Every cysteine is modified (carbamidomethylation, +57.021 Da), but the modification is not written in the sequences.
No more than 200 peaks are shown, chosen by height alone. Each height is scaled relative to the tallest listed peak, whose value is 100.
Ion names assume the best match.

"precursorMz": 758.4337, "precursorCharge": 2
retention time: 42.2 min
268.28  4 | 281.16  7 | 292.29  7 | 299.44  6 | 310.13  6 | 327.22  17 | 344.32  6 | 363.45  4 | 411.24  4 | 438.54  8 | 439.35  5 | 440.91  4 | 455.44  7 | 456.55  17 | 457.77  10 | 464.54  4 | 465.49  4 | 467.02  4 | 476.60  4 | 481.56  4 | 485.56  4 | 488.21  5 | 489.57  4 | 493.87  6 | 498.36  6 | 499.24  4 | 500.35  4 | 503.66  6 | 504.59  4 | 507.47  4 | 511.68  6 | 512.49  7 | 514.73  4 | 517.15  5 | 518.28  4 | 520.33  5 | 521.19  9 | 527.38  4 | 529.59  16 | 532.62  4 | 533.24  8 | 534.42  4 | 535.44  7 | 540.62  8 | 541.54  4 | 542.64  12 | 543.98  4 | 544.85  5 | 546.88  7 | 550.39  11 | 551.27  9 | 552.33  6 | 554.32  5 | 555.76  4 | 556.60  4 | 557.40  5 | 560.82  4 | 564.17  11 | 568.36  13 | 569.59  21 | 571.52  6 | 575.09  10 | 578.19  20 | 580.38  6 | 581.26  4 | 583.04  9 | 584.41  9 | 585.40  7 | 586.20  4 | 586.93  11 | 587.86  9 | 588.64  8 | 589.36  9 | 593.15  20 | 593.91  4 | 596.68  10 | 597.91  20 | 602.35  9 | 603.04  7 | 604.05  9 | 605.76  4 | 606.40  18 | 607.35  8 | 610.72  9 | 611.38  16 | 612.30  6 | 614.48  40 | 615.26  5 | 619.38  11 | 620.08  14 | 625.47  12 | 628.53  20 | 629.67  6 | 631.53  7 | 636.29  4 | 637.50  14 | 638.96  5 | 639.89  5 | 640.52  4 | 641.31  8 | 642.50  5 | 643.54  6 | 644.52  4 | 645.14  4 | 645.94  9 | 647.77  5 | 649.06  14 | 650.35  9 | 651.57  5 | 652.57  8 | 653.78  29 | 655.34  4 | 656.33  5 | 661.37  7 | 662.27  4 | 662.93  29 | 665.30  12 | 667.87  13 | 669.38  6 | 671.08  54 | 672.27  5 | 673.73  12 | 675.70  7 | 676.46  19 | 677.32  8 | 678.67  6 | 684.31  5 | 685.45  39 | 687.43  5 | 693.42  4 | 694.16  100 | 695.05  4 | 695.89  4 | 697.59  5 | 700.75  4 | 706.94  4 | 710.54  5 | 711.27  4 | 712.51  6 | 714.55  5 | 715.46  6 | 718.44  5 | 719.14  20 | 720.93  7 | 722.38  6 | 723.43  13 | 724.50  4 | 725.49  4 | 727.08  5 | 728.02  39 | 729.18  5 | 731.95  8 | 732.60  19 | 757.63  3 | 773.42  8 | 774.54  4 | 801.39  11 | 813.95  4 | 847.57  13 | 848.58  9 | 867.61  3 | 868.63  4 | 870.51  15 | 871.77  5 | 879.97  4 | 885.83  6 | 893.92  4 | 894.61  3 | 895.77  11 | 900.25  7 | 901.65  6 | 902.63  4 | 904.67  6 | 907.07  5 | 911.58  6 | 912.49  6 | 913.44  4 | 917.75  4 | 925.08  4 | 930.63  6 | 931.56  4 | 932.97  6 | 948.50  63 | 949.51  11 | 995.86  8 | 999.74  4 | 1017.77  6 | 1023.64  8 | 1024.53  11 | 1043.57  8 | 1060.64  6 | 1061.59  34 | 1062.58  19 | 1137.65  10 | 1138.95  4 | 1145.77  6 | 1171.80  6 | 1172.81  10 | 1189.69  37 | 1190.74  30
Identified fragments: y8 847.57, y9 948.50, y10 1061.59, y11 1189.69, b3 327.22, b5 568.36, b6 669.38, y10-H2O 1043.57, b5-H2O 550.39, b8-H2O 894.61, b10-NH3 1023.64, b11-NH3 1137.65, y8 13C 848.58, y9 13C 949.51, y10 13C 1062.58, y11 13C 1190.74
Peptide candidates: {"GLRKITSRGANTLE": "99%"}
Modifications: none
Molecular formula: C63H114N22O21
Precursor error: -0.0 ppm
Matched intensity: 16%
Bonds covered: 4 of 13
Protein match: Obg-like ATPase 1 (SPAC27E2.03c, O13998)
Protein positions: 165-178
Taxon: Schizosaccharomyces pombe
Observed mass: 1514.853 Da

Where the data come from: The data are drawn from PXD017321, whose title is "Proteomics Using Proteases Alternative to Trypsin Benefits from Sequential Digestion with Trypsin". Species: Schizosaccharomyces pombe OY26. Experimental condition: strain: oy26; material: whole cell lysate; extract: in-gel digest with GluC. Enzyme: Glu-C. MS2 spectra: CID, acquired on LTQ Orbitrap Elite. The fragment scans are low resolution (about ±0.5 m/z).